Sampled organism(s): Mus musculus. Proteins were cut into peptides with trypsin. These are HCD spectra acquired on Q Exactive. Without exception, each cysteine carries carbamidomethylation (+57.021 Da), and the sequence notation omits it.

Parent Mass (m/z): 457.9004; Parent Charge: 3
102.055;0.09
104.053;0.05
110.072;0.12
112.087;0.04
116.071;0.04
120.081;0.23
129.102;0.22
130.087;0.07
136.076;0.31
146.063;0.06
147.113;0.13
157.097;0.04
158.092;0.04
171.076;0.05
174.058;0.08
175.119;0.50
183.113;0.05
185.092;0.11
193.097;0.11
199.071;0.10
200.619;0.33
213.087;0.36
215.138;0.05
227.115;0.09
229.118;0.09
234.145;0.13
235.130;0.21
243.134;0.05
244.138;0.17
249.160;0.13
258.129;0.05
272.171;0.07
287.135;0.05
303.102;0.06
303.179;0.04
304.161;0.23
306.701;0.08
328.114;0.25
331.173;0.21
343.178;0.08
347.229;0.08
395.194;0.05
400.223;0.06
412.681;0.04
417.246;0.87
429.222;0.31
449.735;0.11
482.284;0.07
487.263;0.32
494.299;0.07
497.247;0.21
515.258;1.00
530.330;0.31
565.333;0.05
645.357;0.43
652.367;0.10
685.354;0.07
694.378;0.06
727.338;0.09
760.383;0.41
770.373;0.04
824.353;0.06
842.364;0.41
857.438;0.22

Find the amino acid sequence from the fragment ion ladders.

Precursor: m/z 457.9004; charge: 3+; neutral mass: 1370.679 Da.

y ions, from the C-terminus, starting at water plus a proton (19.018):
y1 175.119: +156.101 = R
y2 304.161: +129.042 = E
y3 417.246: +113.085 = L/I
y4 530.330: +113.084 = L/I
y5 645.357: +115.027 = D
y6 760.383: +115.026 = D
y7 857.438: +97.055 = P
MH+ minus the last y ion: 514.25 = an unresolved gap

b ions in order from the N-terminus, measured from a proton (1.007):
b2 244.138: +243.131 = possibly D + K, or R + S (order not shown)
b3 331.173: +87.035 = S
b5 515.258: +184.085 = possibly P + S (order not shown)
b7 727.338: +212.080 = possibly D + P (order not shown)
b8 842.364: +115.026 = D

Putting the steps together: {243.131}S{184.085}PDDLLER. This is not a full sequence. Leu and Ile weigh the same, so both are written L.

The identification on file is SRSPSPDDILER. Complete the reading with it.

SR weighs 243.133, for the gap of 243.131.
PS weighs 184.085, for the gap of 184.085.
Calculated mass 1370.679 Da; observed 1370.679 Da.

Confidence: 0.99
Peak annotations:
515.258  b5
417.246  y3
175.119  y1
645.357  y5
760.383  y6
842.364  b8
213.087  internal PD
487.263  a5
429.222  y7++
530.330  y4
328.114  internal PDD
304.161  y2
857.438  y7
497.247  b5-H2O
331.173  b3
244.138  b2
185.092  internal SP
227.115  b2-NH3
727.338  b7
102.055  imm E
229.118  internal DI
400.223  y3-NH3
824.353  b8-H2O
215.138  internal LE-CO
243.134  internal LE
287.135  y2-NH3
258.129  b5++
157.097  internal SP-CO
412.681  b8-H2O++
112.087  imm R-NH3
158.092  y1-NH3
303.179  a3